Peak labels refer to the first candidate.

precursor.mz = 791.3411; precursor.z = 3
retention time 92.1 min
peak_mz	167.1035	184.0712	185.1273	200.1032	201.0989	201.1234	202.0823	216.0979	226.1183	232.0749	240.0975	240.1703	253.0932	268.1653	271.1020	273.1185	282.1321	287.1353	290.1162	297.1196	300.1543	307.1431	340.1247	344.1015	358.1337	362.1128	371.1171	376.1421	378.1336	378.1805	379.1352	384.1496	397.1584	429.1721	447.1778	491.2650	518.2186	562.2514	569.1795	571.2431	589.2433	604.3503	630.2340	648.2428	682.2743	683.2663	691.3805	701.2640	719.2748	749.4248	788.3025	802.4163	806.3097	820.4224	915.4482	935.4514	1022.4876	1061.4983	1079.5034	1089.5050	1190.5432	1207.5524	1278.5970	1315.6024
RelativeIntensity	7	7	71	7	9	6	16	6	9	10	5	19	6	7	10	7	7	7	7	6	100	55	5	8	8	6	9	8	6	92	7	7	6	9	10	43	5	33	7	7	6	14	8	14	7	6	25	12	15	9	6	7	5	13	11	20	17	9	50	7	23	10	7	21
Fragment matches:
- 307.14: y2
- 378.18: y3
- 491.27: y4
- 604.35: y5
- 691.38: y6
- 820.42: y7
- 935.45: y8
- 1022.49: y9
- 1079.50: y10
- 1207.55: y11
- 1278.60: y12
- 202.08: b3
- 362.11: b4
- 648.24: b7
- 719.27: b8
- 806.31: b9
- 290.12: y2-17
- 802.42: y7-18
- 1061.50: y10-18
- 1190.54: y11-17
- 184.07: b3-18
- 344.10: b4-18
- 630.23: b7-18
- 701.26: b8-18
- 788.30: b9-18
- 185.13: internal-IA
- 200.10: internal-QA
- 201.12: internal-SL
- 216.10: internal-SQ
- 232.07: internal-AC[+57.0215]
- 273.12: internal-NSA
- 287.14: internal-SQA
Match: GGSC[+57.0215]SQAASSNSAQGSDESLIAC[+57.0215]K (secure, 99%)
Elemental formula: C90H150N30O41S2
Theoretical neutral mass: 2371.0016 Da
Precursor mass error: -0.1 ppm
Explained intensity: 61%

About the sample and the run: The sample originates from Homo sapiens. Sample details: material: eutopic endometrial stromal cells; clinical group: control (no endometriosis); method: SILAC spike-in standard, Q Exactive LC-MS/MS. Fragmentation mode: HCD.